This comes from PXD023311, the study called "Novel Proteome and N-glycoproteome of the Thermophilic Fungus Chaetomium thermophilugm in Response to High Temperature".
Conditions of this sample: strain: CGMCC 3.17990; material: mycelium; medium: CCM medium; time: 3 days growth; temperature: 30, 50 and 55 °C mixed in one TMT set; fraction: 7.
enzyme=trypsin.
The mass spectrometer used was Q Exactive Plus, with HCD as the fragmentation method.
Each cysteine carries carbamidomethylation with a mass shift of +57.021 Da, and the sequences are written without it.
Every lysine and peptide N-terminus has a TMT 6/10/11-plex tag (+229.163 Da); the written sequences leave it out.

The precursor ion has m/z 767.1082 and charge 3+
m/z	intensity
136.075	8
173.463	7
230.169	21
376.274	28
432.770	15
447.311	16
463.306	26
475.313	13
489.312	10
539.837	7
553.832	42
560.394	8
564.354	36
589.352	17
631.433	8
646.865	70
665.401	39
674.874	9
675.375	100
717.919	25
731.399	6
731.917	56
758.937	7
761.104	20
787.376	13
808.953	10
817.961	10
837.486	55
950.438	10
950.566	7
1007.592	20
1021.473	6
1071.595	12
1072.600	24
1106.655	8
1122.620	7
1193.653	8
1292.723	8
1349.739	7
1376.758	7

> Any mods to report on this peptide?
No, nothing to report.

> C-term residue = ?
Lysine (K)

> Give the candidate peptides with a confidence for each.
KYNIEADGLATTTSK
Match probability: 0.99

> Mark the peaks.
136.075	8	imm(Y)
173.463	7	n/a
230.169	21	cleaved tag
376.274	28	y1
432.770	15	b3++
447.311	16	n/a
463.306	26	y2
475.313	13	n/a
489.312	10	b4++
539.837	7	n/a
553.832	42	b5++
560.394	8	n/a
564.354	36	y3
589.352	17	b6++
631.433	8	n/a
646.865	70	b7++
665.401	39	y4
674.874	9	n/a
675.375	100	b8++
717.919	25	n/a
731.399	6	n/a
731.917	56	b9++
758.937	7	n/a
761.104	20	precursor-H2O+++
787.376	13	n/a
808.953	10	b11-H2O++
817.961	10	b11++
837.486	55	y6
950.438	10	n/a
950.566	7	y7
1007.592	20	y8
1021.473	6	n/a
1071.595	12	n/a
1072.600	24	n/a
1106.655	8	b5
1122.620	7	y9
1193.653	8	y10
1292.723	8	b7
1349.739	7	b8
1376.758	7	n/a

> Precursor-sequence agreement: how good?
m/z calculated: 767.1086. Resulting error: -0.5 ppm.